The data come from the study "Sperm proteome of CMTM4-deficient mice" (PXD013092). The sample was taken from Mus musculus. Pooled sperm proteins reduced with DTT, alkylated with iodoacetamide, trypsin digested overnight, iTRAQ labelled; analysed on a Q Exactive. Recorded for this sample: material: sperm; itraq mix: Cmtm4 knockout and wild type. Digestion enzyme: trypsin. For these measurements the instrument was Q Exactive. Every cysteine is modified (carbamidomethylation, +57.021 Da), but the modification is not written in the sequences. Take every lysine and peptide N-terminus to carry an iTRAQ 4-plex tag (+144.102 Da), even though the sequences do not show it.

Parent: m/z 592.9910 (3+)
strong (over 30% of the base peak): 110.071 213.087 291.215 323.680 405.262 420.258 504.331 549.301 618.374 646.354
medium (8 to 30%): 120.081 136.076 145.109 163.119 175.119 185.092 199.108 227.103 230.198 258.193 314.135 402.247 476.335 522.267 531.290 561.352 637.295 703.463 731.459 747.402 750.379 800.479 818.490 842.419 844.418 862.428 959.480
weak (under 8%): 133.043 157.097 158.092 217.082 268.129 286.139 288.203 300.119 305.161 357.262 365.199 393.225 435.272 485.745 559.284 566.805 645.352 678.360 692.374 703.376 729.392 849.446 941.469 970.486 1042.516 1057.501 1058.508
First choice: IFVGGLSPDTPEEK
Estimated probability: 0.99
Not ruled out: n/a
PTMs: only the fixed ones; Calculated monoisotopic mass: 1775.9549 Da; Matched intensity: 77%; Bond coverage: 13 of 13; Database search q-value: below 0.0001; Organism: Mus musculus; Observed mass: 1775.951 Da; Residues whose order the peaks leave open: none
Peak labels:
120.08 → imm. F
145.11 → tag ion
157.10 → VG internal
185.09 → SP internal
199.11 → TP internal
213.09 → PD internal
217.08 → DT internal
227.10 → PE internal
230.20 → a1
258.19 → b1
291.22 → y1
300.12 → SPD internal
314.14 → PDT internal
323.68 → y4++
365.20 → y5-H2O++
402.25 → y2-H2O
405.26 → b2
420.26 → y2
476.34 → a3
504.33 → b3
531.29 → y3-H2O
549.30 → y3
561.35 → b4
618.37 → b5
646.35 → y4
703.46 → a6
729.39 → y5-H2O
731.46 → b6
747.40 → y5
800.48 → b7-H2O
818.49 → b7
844.42 → y6-H2O
862.43 → y6
941.47 → y7-H2O
959.48 → y7